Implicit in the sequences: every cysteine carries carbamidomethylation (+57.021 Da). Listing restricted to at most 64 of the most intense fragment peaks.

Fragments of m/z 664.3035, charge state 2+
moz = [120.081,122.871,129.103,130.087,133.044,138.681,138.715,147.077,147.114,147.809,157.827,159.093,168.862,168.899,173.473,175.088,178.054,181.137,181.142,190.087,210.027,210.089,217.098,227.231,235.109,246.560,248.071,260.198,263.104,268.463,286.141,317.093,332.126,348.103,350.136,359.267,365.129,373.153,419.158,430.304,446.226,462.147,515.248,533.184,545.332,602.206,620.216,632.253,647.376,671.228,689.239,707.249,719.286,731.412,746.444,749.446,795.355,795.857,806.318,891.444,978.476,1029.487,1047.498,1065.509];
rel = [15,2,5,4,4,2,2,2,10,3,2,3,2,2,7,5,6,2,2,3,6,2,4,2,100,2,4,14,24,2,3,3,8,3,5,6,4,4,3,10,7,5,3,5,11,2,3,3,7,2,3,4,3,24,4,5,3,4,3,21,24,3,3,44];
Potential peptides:
* DFSSCWDAVLK (prob. 99%)
Molecular formula: C59H86N14O19S | Matched intensity: 74% | Bonds covered: 9 of 10 | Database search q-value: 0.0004 | Precursor neutral mass: 1326.592 Da | Order not fixed by the main ion series: D1-F2
Annotated peaks: 147.11 = y1; 260.20 = y2; 359.27 = y3; 430.30 = y4; 545.33 = y5; 731.41 = y6; 891.44 = y7; 446.23 = y7 2+; 978.48 = y8; 1065.51 = y9; 263.10 = b2; 350.14 = b3; 129.10 = y1-H2O; 130.09 = y1-NH3; 1047.50 = y9-H2O; 332.13 = b3-H2O; 419.16 = b4-H2O; 235.11 = a2; 248.07 = int SC; 286.14 = int DAV; 373.15 = int WDA; 462.15 = int CWD; 533.18 = int CWDA; 120.08 = imm. F; 133.04 = imm. C(cam); 159.09 = imm. W

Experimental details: The specimen is from Candidatus Kuenenia stuttgartensis. French press lysis, SEC (Superdex 200, 100 mM ammonium bicarbonate), GAPDH internal standard, DTT/IAA, trypsin digestion, C18 desalting, nano-LC-MS/MS on Orbitrap Fusion, 60 min gradient. Sample conditions: run type: fraction series; strain: CSTR1; material: cell extract; extract: size exclusion fraction F4 (0.5 mL); fraction: F4. The peptides result from digestion with trypsin. Mass spectrometer Orbitrap Fusion, fragmentation HCD.